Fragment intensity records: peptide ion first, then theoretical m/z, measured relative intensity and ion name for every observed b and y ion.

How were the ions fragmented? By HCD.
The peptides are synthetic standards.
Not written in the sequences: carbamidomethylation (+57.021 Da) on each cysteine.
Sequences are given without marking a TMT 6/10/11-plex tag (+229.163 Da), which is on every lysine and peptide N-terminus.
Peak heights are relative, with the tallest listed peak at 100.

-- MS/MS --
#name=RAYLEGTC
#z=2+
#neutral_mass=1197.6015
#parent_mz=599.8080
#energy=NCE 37
| peak_mz | norm. int. | label |
| :-: | :-: | :-: |
| 1020.568 | 4 | b7 |
| 919.520 | 11 | b6 |
| 862.498 | 13 | b5 |
| 733.456 | 9 | b4 |
| 620.372 | 9 | b3 |
| 510.787 | 21 | b7++ |
| 466.160 | 3 | y4 |
| 460.264 | 26 | b6++ |
| 457.308 | 3 | b2 |
| 431.753 | 49 | b5++ |
| 386.271 | 8 | b1 |
| 367.232 | 12 | b4++ |
| 337.118 | 6 | y3 |
| 280.096 | 24 | y2 |
| 179.048 | 100 | y1 |

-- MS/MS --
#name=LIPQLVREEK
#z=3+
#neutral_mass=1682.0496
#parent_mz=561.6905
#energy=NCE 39
| peak_mz | norm. int. | label |
| :-: | :-: | :-: |
| 1227.726 | 1 | y8 |
| 893.602 | 2 | b6 |
| 794.534 | 10 | b5 |
| 790.462 | 1 | y4 |
| 681.450 | 26 | b4 |
| 670.909 | 26 | y9++ |
| 654.398 | 6 | b9++ |
| 634.361 | 22 | y3 |
| 614.367 | 65 | y8++ |
| 589.877 | 4 | b8++ |
| 565.840 | 3 | y7++ |
| 553.391 | 1 | b3 |
| 525.355 | 14 | b7++ |
| 505.318 | 22 | y2 |
| 501.811 | 4 | y6++ |
| 456.338 | 100 | b2 |
| 445.269 | 6 | y5++ |
| 395.735 | 5 | y4++ |
| 376.276 | 31 | y1 |
| 343.254 | 83 | b1 |

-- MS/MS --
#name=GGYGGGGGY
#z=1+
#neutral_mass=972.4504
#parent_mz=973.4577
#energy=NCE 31
| peak_mz | norm. int. | label |
| :-: | :-: | :-: |
| 792.384 | 64 | b8 |
| 735.362 | 62 | b7 |
| 687.273 | 6 | y8 |
| 678.341 | 61 | b6 |
| 630.252 | 5 | y7 |
| 621.319 | 64 | b5 |
| 564.298 | 76 | b4 |
| 507.276 | 100 | b3 |
| 467.188 | 8 | y6 |
| 410.167 | 4 | y5 |
| 353.146 | 2 | y4 |
| 344.213 | 54 | b2 |
| 296.124 | 3 | y3 |
| 287.192 | 40 | b1 |
| 239.103 | 3 | y2 |
| 182.081 | 2 | y1 |

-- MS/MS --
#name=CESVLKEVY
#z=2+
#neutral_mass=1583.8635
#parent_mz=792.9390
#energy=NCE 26
| peak_mz | norm. int. | label |
| :-: | :-: | :-: |
| 1195.677 | 11 | y8 |
| 1066.635 | 14 | y7 |
| 979.603 | 9 | y6 |
| 880.534 | 13 | y5 |
| 818.428 | 14 | b5 |
| 767.450 | 9 | y4 |
| 705.344 | 12 | b4 |
| 702.402 | 100 | b8++ |
| 652.868 | 62 | b7++ |
| 606.275 | 9 | b3 |
| 588.347 | 22 | b6++ |
| 519.243 | 15 | b2 |
| 390.201 | 10 | b1 |

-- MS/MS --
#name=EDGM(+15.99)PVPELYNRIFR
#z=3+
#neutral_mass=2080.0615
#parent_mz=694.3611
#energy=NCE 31
| peak_mz | norm. int. | label |
| :-: | :-: | :-: |
| 1207.658 | 43 | y9 |
| 1100.513 | 11 | b8 |
| 981.563 | 4 | y7 |
| 953.982 | 24 | b14++ |
| 880.448 | 6 | b13++ |
| 874.418 | 17 | b6 |
| 868.479 | 5 | y6 |
| 861.935 | 5 | y14++ |
| 823.906 | 5 | b12++ |
| 804.422 | 32 | y13++ |
| 705.415 | 4 | y5 |
| 702.393 | 33 | y11++ |
| 678.297 | 100 | b4 |
| 604.333 | 33 | y9++ |
| 531.261 | 19 | b3 |
| 491.285 | 78 | y7++ |
| 474.240 | 48 | b2 |
| 435.271 | 7 | y3 |
| 434.743 | 3 | y6++ |
| 359.213 | 10 | b1 |
| 322.187 | 4 | y2 |
| 296.190 | 2 | y4++ |
| 175.119 | 44 | y1 |